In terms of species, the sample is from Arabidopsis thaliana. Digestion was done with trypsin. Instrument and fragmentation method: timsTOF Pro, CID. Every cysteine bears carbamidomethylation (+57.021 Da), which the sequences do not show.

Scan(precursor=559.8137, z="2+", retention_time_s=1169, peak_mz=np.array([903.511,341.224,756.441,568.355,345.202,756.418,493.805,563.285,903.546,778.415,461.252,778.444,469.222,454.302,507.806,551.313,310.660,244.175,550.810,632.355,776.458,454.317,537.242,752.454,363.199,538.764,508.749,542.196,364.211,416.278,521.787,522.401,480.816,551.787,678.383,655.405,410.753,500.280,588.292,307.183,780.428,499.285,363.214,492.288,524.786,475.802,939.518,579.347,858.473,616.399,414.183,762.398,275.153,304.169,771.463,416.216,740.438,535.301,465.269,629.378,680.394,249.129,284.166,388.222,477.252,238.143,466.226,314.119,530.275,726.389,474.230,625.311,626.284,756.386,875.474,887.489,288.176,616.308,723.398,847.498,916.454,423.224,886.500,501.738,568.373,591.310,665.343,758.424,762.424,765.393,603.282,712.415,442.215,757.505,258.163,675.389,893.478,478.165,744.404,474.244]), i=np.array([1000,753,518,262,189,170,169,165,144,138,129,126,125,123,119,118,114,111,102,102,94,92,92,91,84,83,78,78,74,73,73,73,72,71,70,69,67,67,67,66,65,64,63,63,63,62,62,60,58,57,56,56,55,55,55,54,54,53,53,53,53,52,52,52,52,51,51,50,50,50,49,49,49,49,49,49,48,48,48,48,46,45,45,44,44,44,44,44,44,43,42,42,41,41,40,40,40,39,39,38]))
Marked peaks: 341.224 y_3; 345.202 b_3-H2O; 363.199 b_3; 416.216 TSNL internal; 454.302 y_4; 550.810 p-H2O²⁺; 551.313 y_5-NH3; 568.355 y_5; 665.343 b_6; 756.418 y_7; 778.415 b_7; 875.474 b_8; 903.511 y_8
Likeliest peptide: SKFTSNLPPK
Match confidence: confident
Alternative assignments: none in contention
Elemental formula: C51H83N13O15 | Cleavages seen: 6 of 9 | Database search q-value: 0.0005 | Precursor neutral mass: 1117.613 Da | Order not fixed by the main ion series: S1-K2, T4-S5, P9-K10